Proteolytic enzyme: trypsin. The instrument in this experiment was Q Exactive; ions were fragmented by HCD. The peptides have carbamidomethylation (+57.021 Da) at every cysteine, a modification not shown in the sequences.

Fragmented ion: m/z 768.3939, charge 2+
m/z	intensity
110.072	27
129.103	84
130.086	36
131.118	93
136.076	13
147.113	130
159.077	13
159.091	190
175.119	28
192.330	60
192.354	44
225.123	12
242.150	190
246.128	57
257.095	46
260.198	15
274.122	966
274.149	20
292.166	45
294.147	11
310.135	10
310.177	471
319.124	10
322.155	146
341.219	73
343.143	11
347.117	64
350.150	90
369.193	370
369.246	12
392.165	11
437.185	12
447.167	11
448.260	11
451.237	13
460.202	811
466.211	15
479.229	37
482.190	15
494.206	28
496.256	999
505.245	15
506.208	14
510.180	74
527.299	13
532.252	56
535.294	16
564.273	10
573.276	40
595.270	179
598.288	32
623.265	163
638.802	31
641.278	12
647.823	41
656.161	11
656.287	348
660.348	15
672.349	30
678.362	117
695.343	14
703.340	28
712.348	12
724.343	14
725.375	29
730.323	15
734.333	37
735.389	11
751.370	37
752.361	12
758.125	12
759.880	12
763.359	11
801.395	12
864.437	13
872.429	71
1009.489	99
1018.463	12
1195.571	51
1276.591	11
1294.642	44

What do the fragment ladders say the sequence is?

Neutral mass 1534.773 Da (precursor m/z 768.3939, 2+).

Beginning at water plus a proton (19.018), read the y ions from the C-terminus:
y1 147.113: +128.095 = K
y2 260.198: +113.085 = L/I
y4 448.260: +188.062 = a gap consistent with G + M, or S + T
y5 535.294: +87.034 = S
y6 672.349: +137.055 = H
y7 801.395: +129.046 = E
y8 872.429: +71.034 = A
y9 1009.489: +137.060 = H
y10 1195.571: +186.082 = W
y11 1294.642: +99.071 = V
Spacing between the final y ion and MH+: 241.14 = a gap consistent with L/I + Q

b ions: N-terminus first, starting mass one proton (1.007):
b2 242.150: +241.143 = a gap consistent with L/I + Q
b3 341.219: +99.069 = V
b4 527.299: +186.080 = W
b6 735.389: +208.090 = a gap consistent with A + H
b7 864.437: +129.048 = E
b? 1276.591: +412.154 = an unresolved gap
Step from the last b ion to MH+ less water: 241.18 = a gap consistent with K + L/I

From these steps alone: [gap 241.143]VWHAEHS[gap 188.062]LK. L stands for leucine or isoleucine, which have the same mass.

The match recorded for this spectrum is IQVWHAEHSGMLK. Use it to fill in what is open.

IQ accounts for the 241.143 gap (calc. 241.143).
GM accounts for the 188.062 gap (calc. 188.062).
Its calculated mass is 1534.771 Da, and the precursor gives 1534.773.

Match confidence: 99%
Ion assignments: 110.072: immonium H; 129.103: y1-18; 130.086: y1-17; 147.113: y1; 159.091: immonium W; 225.123: b2-17; 242.150: b2; 260.198: y2; 341.219: b3; 448.260: y4; 505.245: y9^2+; 527.299: b4; 535.294: y5; 564.273: b10-18^2+; 573.276: b10^2+; 598.288: y10^2+; 638.802: b11^2+; 647.823: y11^2+; 672.349: y6; 695.343: b12^2+; 703.340: y12-17^2+; 735.389: b6; 759.880: p-17^2+; 801.395: y7; 864.437: b7; 872.429: y8; 1009.489: y9; 1195.571: y10; 1276.591: b11; 1294.642: y11